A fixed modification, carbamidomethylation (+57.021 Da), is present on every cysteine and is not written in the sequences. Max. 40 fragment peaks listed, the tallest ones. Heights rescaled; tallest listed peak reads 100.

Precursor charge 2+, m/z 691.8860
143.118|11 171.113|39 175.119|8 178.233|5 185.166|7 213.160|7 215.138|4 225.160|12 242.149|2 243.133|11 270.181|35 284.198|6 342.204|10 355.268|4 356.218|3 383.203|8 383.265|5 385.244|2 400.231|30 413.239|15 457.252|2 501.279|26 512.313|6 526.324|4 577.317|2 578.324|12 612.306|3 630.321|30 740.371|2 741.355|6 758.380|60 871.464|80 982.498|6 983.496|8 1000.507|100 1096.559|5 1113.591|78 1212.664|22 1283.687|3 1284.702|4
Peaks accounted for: 175.119 [y1 +R], 400.231 [y3 +PQ], 501.279 [y4 +T], 630.321 [y5 +E], 758.380 [y6 +Q], 871.464 [y7 +L], 1000.507 [y8 +E], 1113.591 [y9 +L], 1212.664 [y10 +V], 1283.687 [y11 +A], 171.113 [b2 +VA], 270.181 [b3 +V], 383.265 [b4 +L], 512.313 [b5 +E], 383.203 [y3-NH3], 612.306 [y5-H2O], 740.371 [y6-H2O], 741.355 [y6-NH3], 982.498 [y8-H2O], 1096.559 [y9-NH3], 143.118 [a2], 355.268 [a4], 185.166 [int(VL-CO)], 213.160 [int(VL)], 215.138 [int(LE-CO)], 242.149 [int(LQ)], 243.133 [int(LE)], 284.198 [int(AVL)], 342.204 [int(VLE)], 356.218 [int(LEL)], 413.239 [int(AVLE)], 1284.702 [y11 isotope]
Possible sequences:
- VAVLELQETPQR | 0.99
PTMs: none; Molecular formula: C60H103N17O20; Theoretical neutral mass: 1381.7565 Da; Mass error: +0.7 ppm; Bond coverage: 10 of 11; From protein: Golgin subfamily A member 4-like isoform X1 (LOC113492689, A0A7E5VCV9); Stretches of unproven order: P10-Q11

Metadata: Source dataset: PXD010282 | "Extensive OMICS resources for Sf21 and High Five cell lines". The study's record names Spodoptera frugiperda and Trichoplusia ni. Sample conditions: strain: High Five; material: cells; extract: tryptic peptides, high pH reversed-phase prefractionated; method: MaxQuant Andromeda peak list, HCD FTMS. Digested with trypsin. Fragment m/z values are singly charged equivalents where a charge could be assigned, and as recorded otherwise.